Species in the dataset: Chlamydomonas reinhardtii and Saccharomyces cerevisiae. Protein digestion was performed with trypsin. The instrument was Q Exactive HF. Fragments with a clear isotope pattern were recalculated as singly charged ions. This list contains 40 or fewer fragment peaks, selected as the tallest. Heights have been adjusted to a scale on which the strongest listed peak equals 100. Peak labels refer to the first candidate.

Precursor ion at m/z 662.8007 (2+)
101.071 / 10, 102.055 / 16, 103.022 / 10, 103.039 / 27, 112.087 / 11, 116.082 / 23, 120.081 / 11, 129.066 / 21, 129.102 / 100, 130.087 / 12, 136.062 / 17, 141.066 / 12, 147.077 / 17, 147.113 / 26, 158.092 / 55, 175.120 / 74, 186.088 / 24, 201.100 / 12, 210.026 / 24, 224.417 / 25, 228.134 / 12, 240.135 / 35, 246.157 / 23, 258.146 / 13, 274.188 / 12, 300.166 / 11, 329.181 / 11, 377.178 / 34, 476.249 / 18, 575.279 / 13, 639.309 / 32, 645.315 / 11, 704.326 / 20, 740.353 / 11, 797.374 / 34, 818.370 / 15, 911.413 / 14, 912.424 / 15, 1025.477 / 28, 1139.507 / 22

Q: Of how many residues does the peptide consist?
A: 12 residues long.

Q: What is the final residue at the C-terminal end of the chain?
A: Residue: arginine (R).

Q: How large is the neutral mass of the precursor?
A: 1323.587 Da, which is the difference m/z − 1.00728 multiplied by 2.

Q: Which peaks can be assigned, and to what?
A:
- y_1 +R, 175.12
- y_3 +SD, 377.18
- y_4 +V, 476.25
- y_5 +Y, 639.31
- y_6 +T, 740.35
- y_7 +G, 797.37
- y_8 +N, 911.41
- y_9 +N, 1025.48
- y_10 +N, 1139.51
- b_2 +NA, 186.09
- a_2, 158.09
- immonium R-NH3, 112.09
- y_8 isotope, 912.42

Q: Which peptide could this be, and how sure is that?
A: NANNNGTYVSDR (prob. 0.99)

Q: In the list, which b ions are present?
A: b2.